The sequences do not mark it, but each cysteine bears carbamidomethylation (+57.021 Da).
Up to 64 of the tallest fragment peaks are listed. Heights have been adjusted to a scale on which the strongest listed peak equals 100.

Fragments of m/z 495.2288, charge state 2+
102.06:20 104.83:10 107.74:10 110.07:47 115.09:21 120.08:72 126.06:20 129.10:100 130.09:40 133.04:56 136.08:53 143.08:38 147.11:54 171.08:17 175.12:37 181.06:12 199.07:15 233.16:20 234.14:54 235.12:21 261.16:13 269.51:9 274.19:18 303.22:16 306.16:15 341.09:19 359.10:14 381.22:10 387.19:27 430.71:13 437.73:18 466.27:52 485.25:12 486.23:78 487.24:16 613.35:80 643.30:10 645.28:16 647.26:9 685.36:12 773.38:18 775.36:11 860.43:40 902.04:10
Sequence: ESCFYRK
Match confidence: confident
Modified residues: only the fixed ones; Calculated monoisotopic mass: 988.4437 Da; Explained intensity: 56%; Cleavages seen: 6 of 6; Protein: Cell division cycle and apoptosis regulator protein 1 (CCAR1, Q8IX12); Protein's organism: Homo sapiens; Observed mass: 988.443 Da
Ion assignments: 147.11 [y1] | 303.22 [y2] | 466.27 [y3] | 613.35 [y4] | 773.38 [y5] | 387.19 [y5 2+] | 430.71 [y6 2+] | 129.10 [y1-H2O] | 130.09 [y1-NH3] | 199.07 [b2-H2O] | 359.10 [b3-H2O] | 102.06 [a1] | 486.23 [p-H2O 2+] | 120.08 [imm(F)] | 133.04 [imm(C(cam))] | 136.08 [imm(Y)]

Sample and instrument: Species sampled: Homo sapiens. Sample conditions: material: cells; extract: HLA class I bound peptides (immunoprecipitation); fraction: SCX fraction 2. Peptides were fragmented with HCD.